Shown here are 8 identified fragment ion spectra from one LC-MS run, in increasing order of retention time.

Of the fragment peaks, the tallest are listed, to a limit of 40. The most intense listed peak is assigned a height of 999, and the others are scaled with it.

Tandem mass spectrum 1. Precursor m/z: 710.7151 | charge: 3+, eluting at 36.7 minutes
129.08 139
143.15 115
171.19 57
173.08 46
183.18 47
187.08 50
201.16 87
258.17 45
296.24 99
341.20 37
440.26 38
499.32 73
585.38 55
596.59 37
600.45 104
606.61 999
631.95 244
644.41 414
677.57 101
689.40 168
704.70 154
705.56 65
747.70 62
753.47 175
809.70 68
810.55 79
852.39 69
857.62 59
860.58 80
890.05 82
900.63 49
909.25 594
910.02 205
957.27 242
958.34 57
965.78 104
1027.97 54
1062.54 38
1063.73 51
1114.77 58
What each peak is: 173.08 (a2), 183.18 (b2-H2O), 201.16 (b2), 296.24 (b3-H2O), 600.45 (y17-H2O 3+), 606.61 (y17 3+ or b12 2+), 631.95 (y12 2+), 644.41 (y18 3+), 689.40 (y13 2+), 704.70 (p-H2O 3+), 753.47 (b7 or y14 2+), 860.58 (y16 2+), 909.25 (y17 2+), 965.78 (y18 2+)
Candidate: VTLPTIKDGSEAYRPGAAQR (prob. 0.90)
Mods: none
Monoisotopic mass: 2129.1229 Da
Protein: Serine/threonine-protein kinase MARK1 (Mark1, Q8VHJ5)
Species: Mus musculus
Measured neutral mass: 2129.123 Da
Stretches of unproven order: V1-T2, T5-K7, G9-R20

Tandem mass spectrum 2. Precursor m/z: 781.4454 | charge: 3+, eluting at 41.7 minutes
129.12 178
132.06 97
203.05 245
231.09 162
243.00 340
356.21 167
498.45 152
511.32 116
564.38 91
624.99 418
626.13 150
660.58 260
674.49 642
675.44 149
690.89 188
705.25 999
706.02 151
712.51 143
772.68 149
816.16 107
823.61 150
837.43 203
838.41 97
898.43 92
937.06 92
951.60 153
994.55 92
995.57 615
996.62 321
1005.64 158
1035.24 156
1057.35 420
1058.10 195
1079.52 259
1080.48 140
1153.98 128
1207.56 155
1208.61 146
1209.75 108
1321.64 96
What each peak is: 129.12 (y1-H2O), 498.45 (y10 2+ or y5-H2O), 511.32 (b15 3+), 624.99 (b12 2+), 660.58 (y13-H2O 2+), 674.49 (b13 2+), 705.25 (y14 2+), 712.51 (y7), 816.16 (b16 2+), 837.43 (b8), 838.41 (b8 M+1), 898.43 (y9), 937.06 (y19-H2O 2+), 994.55 (y20 2+), 995.57 (y10), 996.62 (y10 M+1), 1005.64 (b10)
Candidate: VVRPQGAEPAKDVPSVPVLNAAK (prob. 0.90)
Mods: none
Monoisotopic mass: 2341.3118 Da
Protein: Calmodulin-regulated spectrin-associated protein 2 (Camsap2, Q8C1B1)
Species: Mus musculus
Measured neutral mass: 2341.314 Da
Stretches of unproven order: V1-R3, P4-E8, K11-D12, P17-K23

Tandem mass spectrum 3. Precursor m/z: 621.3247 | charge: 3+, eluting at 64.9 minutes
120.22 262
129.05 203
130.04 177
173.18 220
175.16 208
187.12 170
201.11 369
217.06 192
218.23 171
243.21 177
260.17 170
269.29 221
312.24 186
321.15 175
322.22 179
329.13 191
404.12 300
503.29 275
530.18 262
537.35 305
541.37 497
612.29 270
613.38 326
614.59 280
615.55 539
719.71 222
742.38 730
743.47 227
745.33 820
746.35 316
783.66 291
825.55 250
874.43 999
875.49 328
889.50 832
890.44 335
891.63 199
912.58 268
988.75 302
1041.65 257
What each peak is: 120.22 (immonium F), 129.05 (a1 or b2 2+), 175.16 (y1), 404.12 (y3), 503.29 (y4), 613.38 (b5), 615.55 (p-H2O 3+), 742.38 (b6), 743.47 (b6 M+1), 745.33 (y7), 746.35 (y7 M+1), 874.43 (y8), 875.49 (y8 M+1), 889.50 (b7), 890.44 (b7 M+1)
Candidate: RVLLMEFVEGGQVNDR (prob. 0.99)
Mods: none
Monoisotopic mass: 1860.9516 Da
Protein: AarF domain-containing protein kinase 1 (Adck1, Q9D0L4)
Species: Mus musculus
Measured neutral mass: 1860.952 Da
Stretches of unproven order: R1-M5, G10-Q12, N14-D15

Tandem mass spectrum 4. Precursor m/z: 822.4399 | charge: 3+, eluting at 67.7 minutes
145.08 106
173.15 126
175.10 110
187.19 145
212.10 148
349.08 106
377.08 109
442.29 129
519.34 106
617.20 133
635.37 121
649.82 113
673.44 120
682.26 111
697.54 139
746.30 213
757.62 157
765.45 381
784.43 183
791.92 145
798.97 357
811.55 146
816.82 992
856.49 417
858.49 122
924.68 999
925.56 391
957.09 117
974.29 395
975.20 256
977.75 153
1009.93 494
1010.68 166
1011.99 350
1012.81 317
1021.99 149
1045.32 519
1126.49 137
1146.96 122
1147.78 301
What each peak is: 145.08 (a2 or y2 2+), 173.15 (b2), 175.10 (y1), 212.10 (b3-H2O), 377.08 (b4), 442.29 (b9 2+), 519.34 (b6), 649.82 (y16 3+), 673.44 (y17 3+), 746.30 (y19 3+), 765.45 (y20 3+), 784.43 (y7), 791.92 (y13 2+), 798.97 (y21 3+), 816.82 (p-H2O 3+), 924.68 (y15 2+), 974.29 (y16 2+), 1009.93 (y17 2+), 1045.32 (y18 2+), 1126.49 (y9), 1146.96 (y20 2+)
Candidate: ATGFAAVHQLLTERWPTTPVNR (prob. 0.90)
Mods: none
Monoisotopic mass: 2464.2975 Da
Protein: Bridge-like lipid transfer protein family member 1 (Bltp1, A2AAE1)
Species: Mus musculus
Measured neutral mass: 2464.298 Da
Stretches of unproven order: H8-Q9, L10-E13, R14-W15, P16-N21

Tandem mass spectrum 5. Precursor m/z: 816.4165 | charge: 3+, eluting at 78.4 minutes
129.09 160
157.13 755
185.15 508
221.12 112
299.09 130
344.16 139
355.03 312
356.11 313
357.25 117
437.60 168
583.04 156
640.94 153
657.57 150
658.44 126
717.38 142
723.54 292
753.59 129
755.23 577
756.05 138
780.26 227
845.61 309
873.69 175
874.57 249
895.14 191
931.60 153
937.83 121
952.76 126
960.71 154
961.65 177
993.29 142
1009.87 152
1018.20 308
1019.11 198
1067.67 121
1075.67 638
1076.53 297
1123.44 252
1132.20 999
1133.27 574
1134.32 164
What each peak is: 129.09 (y1-H2O), 157.13 (a2), 185.15 (b2), 356.11 (y3-H2O), 640.94 (y17 3+), 717.38 (y19 3+), 723.54 (y13 2+), 755.23 (y20 3+), 780.26 (y14 2+), 845.61 (y15 2+), 874.57 (y7), 895.14 (y16 2+), 960.71 (y17 2+), 1018.20 (y18 2+), 1075.67 (y19 2+), 1132.20 (y20 2+)
Candidate: AILDDMVMLGKESGLHSFEQVK (prob. 0.90)
Mods: none
Monoisotopic mass: 2446.2236 Da
Protein: Long-chain-fatty-acid--CoA ligase 6 (Acsl6, Q91WC3)
Species: Mus musculus
Measured neutral mass: 2446.228 Da
Stretches of unproven order: A1-I2, G10-L15, H16-K22

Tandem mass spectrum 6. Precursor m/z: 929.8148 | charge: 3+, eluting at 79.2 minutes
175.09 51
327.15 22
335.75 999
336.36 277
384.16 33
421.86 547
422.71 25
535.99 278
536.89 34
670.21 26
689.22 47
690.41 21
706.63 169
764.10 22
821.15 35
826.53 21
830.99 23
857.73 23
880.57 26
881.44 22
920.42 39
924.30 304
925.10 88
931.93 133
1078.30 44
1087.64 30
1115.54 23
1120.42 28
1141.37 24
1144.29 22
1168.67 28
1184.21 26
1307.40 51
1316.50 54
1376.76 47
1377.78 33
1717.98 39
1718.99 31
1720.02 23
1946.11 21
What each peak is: 175.09 (y1), 335.75 (y5 2+), 421.86 (y7 2+), 535.99 (y9 2+), 689.22 (b13 2+), 706.63 (y12 2+), 764.10 (y13 2+), 821.15 (y14 2+), 1168.67 (y10-NH3), 1316.50 (y24 2+), 1376.76 (b13), 1377.78 (b13 M+1), 1717.98 (b16), 1718.99 (b16 M+1), 1946.11 (b18)
Candidate: RTLGLGSLYGENDLLDLDGDPLRER (prob. 0.90)
Mods: none
Monoisotopic mass: 2786.4199 Da
Protein: Rho guanine nucleotide exchange factor 11 (Arhgef11, Q68FM7)
Species: Mus musculus
Measured neutral mass: 2786.423 Da
Stretches of unproven order: T2-E11, L14-D16, L17-D18, G19-D20, P21-E24

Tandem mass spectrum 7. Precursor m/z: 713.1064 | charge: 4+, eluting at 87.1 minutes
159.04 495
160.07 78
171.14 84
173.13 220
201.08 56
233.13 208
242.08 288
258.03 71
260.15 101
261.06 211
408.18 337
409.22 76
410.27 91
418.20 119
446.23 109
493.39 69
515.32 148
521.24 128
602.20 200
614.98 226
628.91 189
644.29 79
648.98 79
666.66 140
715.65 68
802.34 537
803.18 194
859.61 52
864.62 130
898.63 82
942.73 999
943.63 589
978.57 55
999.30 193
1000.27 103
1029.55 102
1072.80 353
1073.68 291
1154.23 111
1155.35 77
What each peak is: 159.04 (immonium W), 171.14 (b2-H2O), 242.08 (b3-H2O), 260.15 (b3), 446.23 (b4), 628.91 (y16 3+), 666.66 (y17 3+), 802.34 (y20 3+), 942.73 (y16 2+), 999.30 (y17 2+), 1029.55 (y9), 1072.80 (y18 2+), 1154.23 (y19 2+)
Candidate: STAWPYFLPMLNRQDPFTVHMAAR (prob. 0.90)
Mods: none
Monoisotopic mass: 2848.3941 Da
Protein: V-type proton ATPase subunit H (Atp6v1h, Q8BVE3)
Species: Mus musculus
Measured neutral mass: 2848.396 Da
Stretches of unproven order: S1-A3, P9-D15, P16-R24

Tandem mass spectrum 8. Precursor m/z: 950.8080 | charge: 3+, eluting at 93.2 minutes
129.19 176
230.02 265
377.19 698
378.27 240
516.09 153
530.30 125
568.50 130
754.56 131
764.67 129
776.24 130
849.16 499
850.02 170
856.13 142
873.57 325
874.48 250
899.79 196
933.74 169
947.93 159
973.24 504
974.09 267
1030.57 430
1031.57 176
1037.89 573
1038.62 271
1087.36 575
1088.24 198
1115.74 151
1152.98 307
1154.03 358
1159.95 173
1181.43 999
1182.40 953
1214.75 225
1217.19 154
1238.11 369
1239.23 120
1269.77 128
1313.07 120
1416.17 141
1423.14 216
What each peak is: 230.02 (b2), 377.19 (b3), 378.27 (b3 M+1), 530.30 (b5-NH3), 776.24 (y6), 849.16 (y14 2+), 873.57 (y7), 899.79 (y15 2+), 973.24 (y16 2+), 1037.89 (y17 2+ or b18 2+), 1087.36 (y18 2+), 1152.98 (y19 2+), 1181.43 (y20 2+), 1238.11 (y21 2+)
Candidate: NDFLGMVEFTPQTLQQKPPNGWFR (prob. 0.90)
Mods: none
Monoisotopic mass: 2849.3959 Da
Protein: RasGAP-activating-like protein 1 (Rasal1, Q9Z268)
Species: Mus musculus
Measured neutral mass: 2849.402 Da
Stretches of unproven order: N1-D2, V7-E8, P11-K17, P19-R24

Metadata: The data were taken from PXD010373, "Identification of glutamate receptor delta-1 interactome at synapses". Sample source (organism): Mus musculus. Sample details: strain: Swiss; material: brain synaptic membrane fraction; time: postnatal day 15; extract: immunoprecipitation, on-bead tryptic digest. Protease used: trypsin. Acquired on Orbitrap Fusion Lumos with HCD. Fragment tolerance: 0.5 m/z.